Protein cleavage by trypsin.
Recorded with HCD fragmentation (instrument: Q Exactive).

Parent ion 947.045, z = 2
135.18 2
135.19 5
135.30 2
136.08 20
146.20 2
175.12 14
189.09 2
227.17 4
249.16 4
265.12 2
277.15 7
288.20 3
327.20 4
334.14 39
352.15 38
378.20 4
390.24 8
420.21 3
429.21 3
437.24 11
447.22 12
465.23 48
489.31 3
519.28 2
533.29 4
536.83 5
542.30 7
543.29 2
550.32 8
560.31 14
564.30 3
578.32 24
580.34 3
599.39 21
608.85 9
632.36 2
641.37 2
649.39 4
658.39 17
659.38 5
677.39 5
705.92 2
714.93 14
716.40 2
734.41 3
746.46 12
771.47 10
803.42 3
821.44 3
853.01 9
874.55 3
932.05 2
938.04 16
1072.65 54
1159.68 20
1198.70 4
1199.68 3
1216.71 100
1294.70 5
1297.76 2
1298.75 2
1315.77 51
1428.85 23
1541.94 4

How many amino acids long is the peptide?
It contains 17 residues.

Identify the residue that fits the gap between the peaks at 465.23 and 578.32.
The difference is 113.09, which corresponds to leucine or isoleucine (L/I), residue mass 113.08.

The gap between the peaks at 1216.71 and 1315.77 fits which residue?
The gap comes to 99.06. The residue that fits is valine (V), residue mass 99.07.

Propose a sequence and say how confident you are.
STYLLVGSPTKFPTLIR - 0.99

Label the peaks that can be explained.
- 1216.71: y11
- 1072.65: y9
- 1315.77: y12
- 465.23: b4
- 334.14: b3-H2O
- 352.15: b3
- 578.32: b5
- 1428.85: y13
- 599.39: y5
- 136.08: immonium Y
- 1159.68: y10
- 658.39: y12 2+
- 938.04: parent-H2O 2+
- 714.93: y13 2+
- 560.31: b5-H2O
- 175.12: y1
- 447.22: b4-H2O
- 746.46: y6
- 437.24: a4
- 771.47: y14 2+
- 853.01: y15 2+
- 608.85: y11 2+
- 550.32: a5
- 390.24: internal-YLL
- 277.15: internal-YL
- 659.38: b6-H2O
- 677.39: b6
- 1294.70: b12
- 536.83: y9 2+
- 227.17: internal-LL
- 1198.70: y11-H2O
- 1541.94: y14
- 649.39: y12-H2O 2+
- 327.20: internal-PTK
- 378.20: internal-TYL
- 249.16: internal-YL-CO
- 1199.68: y11-NH3
- 580.34: y10 2+
- 874.55: y7
- 734.41: b7
- 489.31: internal-YLLV
- 821.44: b8
- 288.20: y2
- 803.42: b8-H2O
- 705.92: y13-H2O 2+
- 1298.75: y12-NH3
- 716.40: b7-H2O
- 265.12: internal-TY
- 1297.76: y12-H2O
- 189.09: b2

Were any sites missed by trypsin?
n = 1; after K11.

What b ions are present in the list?
b2, b3, b4, b5, b6, b7, b8 and b12.